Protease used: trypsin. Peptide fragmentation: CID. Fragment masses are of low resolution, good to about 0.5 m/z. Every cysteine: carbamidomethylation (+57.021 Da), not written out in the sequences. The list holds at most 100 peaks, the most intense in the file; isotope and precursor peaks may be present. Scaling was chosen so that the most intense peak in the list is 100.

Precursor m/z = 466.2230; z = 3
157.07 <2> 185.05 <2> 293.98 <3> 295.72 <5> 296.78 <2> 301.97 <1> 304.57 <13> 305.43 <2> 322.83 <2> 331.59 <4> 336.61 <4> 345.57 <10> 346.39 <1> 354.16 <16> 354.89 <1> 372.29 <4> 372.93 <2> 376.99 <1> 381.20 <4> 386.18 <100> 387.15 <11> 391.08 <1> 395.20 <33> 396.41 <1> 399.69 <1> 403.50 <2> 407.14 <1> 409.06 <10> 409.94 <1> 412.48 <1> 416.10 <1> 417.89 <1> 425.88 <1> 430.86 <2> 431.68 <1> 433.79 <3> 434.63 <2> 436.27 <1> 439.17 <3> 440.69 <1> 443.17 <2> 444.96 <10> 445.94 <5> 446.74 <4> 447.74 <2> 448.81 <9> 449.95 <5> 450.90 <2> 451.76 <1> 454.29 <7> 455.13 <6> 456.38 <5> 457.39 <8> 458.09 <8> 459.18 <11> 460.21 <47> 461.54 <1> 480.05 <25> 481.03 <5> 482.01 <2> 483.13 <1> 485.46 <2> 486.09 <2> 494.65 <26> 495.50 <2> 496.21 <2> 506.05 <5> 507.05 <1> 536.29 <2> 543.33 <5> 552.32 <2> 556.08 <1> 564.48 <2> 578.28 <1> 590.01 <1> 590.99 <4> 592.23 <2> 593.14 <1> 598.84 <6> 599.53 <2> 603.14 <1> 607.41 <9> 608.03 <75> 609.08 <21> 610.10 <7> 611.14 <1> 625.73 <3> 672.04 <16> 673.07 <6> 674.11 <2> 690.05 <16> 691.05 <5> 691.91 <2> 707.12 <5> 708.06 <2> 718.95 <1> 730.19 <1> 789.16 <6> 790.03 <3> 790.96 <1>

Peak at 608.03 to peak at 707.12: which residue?
Measured gap 99.09 versus residue mass 99.07: a match to valine (V).

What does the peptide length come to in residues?
It has 12 residues.

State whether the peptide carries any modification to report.
Yes - oxidation on M11.

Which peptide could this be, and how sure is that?
RFSDPSVQADM[+15.9949]K
Confidence: very high, 98%

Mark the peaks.
| m/z | ion |
|---|---|
| 293.98 | y2 |
| 409.06 | y3 |
| 480.05 | y4 |
| 608.03 | y5 |
| 304.57 | y5++ |
| 707.12 | y6 |
| 354.16 | y6++ |
| 506.05 | b4 |
| 690.05 | b6 |
| 789.16 | b7 |
| 395.20 | b7++ |
| 459.18 | b8++ |
| 625.73 | b11++ |
| 672.04 | b6-H2O |
| 386.18 | b7-H2O++ |
| 494.65 | b9++ or y9-H2O++ |
| 460.21 | precursor-H2O+++ |
| 409.94 | y3 isotope |
| 481.03 | y4 isotope |
| 507.05 | b4 isotope |
| 609.08 | y5 isotope |
| 673.07 | b6-H2O isotope |
| 691.05 | b6 isotope |
| 708.06 | y6 isotope |
| 790.03 | b7 isotope |

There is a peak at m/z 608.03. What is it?
The m/z 608.03 peak is y5, meaning the last 5 residues (QADMK), charge 1+.

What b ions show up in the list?
b4, b6, b7, b8 and b11.

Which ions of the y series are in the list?
y2, y3, y4, y5 and y6.

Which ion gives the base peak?
Ion: b7-H2O++. m/z: 386.18. Corresponds to the first 7 residues (RFSDPSV), charge 2+ after loss of water.